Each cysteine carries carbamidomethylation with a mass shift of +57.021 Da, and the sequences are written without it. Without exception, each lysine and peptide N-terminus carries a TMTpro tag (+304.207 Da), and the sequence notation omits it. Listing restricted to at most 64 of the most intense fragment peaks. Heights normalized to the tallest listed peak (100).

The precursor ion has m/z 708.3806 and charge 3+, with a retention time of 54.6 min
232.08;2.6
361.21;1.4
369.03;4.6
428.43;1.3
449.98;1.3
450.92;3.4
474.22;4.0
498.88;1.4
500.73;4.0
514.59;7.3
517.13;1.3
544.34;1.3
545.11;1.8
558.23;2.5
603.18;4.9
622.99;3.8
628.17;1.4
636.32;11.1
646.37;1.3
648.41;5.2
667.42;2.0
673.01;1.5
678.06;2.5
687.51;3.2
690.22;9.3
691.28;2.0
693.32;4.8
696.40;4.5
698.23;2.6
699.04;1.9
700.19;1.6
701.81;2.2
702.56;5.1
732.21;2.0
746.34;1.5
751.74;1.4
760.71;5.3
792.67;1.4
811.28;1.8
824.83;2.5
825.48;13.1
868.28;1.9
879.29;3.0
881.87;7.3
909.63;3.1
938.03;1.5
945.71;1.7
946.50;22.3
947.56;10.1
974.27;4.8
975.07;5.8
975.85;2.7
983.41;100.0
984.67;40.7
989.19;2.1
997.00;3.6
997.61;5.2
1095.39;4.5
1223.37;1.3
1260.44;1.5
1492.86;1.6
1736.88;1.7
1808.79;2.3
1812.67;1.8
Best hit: KYQSEFEEIEGR
Probability: 0.99
PTMs: only the fixed ones
Error: +0.4 ppm
Explained intensity: 26%
Backbone bonds with an ion: 10 of 11
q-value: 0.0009
Protein's organism: Homo sapiens
Neutral mass: 2122.120 Da
Order not fixed by the main ion series: K1-Y2
Ions assigned: y2 at 232.08, b2(2+) at 450.92, y4 at 474.22, b4(2+) at 558.23, y5 at 603.18, b5(2+) at 622.99, b6-H2O(2+) at 687.51, b6(2+) at 696.40, precursor-H2O(3+) at 702.56, y6 at 732.21, b7(2+) at 760.71, b8(2+) at 825.48, y7 at 879.29, b9(2+) at 881.87, b10(2+) at 946.50, b11(2+) at 975.07, y9 at 1095.39

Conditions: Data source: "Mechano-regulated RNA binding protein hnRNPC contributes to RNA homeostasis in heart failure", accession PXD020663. Organism(s): Homo sapiens. Protein cleavage by trypsin. Spectra were recorded on Orbitrap Fusion Lumos using CID fragmentation. Low-resolution MS/MS; allow 0.5 m/z on fragment masses.